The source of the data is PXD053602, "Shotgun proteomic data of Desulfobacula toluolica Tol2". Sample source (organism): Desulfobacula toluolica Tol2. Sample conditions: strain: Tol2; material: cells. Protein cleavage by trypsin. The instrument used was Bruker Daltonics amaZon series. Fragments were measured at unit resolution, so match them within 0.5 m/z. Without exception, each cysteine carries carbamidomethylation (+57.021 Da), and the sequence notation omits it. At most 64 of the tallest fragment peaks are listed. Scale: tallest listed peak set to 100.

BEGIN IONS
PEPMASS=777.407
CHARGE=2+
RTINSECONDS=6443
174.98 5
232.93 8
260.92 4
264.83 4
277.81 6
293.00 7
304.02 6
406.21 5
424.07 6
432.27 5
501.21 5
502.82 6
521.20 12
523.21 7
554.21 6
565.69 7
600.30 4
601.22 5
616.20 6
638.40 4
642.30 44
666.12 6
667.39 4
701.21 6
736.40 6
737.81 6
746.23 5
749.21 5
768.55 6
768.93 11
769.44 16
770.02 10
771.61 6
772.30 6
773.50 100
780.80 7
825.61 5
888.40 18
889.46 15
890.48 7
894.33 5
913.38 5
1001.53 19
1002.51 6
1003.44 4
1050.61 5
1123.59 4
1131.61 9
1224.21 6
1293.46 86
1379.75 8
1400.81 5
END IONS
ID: FLYELDMPIKER (very high, 99%)
Calculated monoisotopic mass: 1552.7960 Da; Backbone bonds with an ion: 9 of 11; Species: Desulfobacula toluolica; Order not shown by the fragments: F1-L2, P8-I9
Peak annotations: 174.98 is y1, 260.92 is b2, 304.02 is y2, 406.21 is b3-H2O, 424.07 is b3, 432.27 is y3, 501.21 is y8++, 565.69 is y9++, 642.30 is y5, 666.12 is b5, 768.55 is parent-H2O++, 773.50 is y6, 888.40 is y7, 894.33 is b7-H2O, 1001.53 is y8, 1002.51 is y8 isotope, 1293.46 is y10, 1379.75 is b11